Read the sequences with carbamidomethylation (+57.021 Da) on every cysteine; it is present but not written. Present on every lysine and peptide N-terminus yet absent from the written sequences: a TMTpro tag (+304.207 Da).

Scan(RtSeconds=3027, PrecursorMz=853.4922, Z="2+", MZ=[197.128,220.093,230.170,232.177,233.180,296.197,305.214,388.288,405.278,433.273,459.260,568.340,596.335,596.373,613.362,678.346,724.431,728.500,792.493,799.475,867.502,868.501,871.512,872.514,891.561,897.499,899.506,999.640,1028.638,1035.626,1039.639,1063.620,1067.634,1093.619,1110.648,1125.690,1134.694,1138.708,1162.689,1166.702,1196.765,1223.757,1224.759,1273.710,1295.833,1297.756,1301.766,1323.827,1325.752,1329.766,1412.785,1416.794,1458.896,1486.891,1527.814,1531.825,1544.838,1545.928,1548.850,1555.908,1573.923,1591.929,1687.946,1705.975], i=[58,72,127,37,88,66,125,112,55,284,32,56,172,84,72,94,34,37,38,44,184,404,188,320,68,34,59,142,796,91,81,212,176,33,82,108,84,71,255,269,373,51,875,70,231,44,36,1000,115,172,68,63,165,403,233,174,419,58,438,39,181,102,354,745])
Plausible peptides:
- QYKPVVYSN (firm)
Molecular formula: C67[13C]14H126N14[15N]4O21
Monoisotopic mass: 1704.9696 Da
Share of listed intensity explained: 53%
Bonds covered: 8 of 8
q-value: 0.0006
Protein's organism: Rattus norvegicus
Neutral mass: 1704.970 Da
Cleavage: one end was not made by the enzyme
Labelled peaks: 220.093 (y2 +SN) | 678.346 (y6) | 1110.648 (y7 +K) | 1273.710 (y8 +Y) | 433.273 (b1 +Q) | 596.335 (b2 +Y) | 1028.638 (b3 +K) | 1125.690 (b4 +P) | 1224.759 (b5 +V) | 1323.827 (b6 +V) | 1486.891 (b7 +Y) | 1573.923 (b8 +S) | 1093.619 (y7-NH3) | 1555.908 (b8-H2O) | 405.278 (a1) | 568.340 (a2) | 1196.765 (a5) | 1295.833 (a6) | 1458.896 (a7) | 1545.928 (a8) | 1705.975 (prec) | 296.197 (internal-PVV) | 459.260 (internal-PVVY) | 728.500 (internal-KPVV) | 792.493 (internal-YKPV) | 305.214 (whole tag)

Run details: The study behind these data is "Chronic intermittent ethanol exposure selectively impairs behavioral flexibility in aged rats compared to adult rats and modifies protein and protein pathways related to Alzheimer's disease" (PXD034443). The sample was taken from Rattus norvegicus. Conditions of this sample: material: hippocampus; time: aged (70 weeks old at start); tmt mix: ethanol gavage and water gavage rats; fraction: 12. Proteins were subjected to digestion with trypsin. These spectra were measured on Q Exactive HF.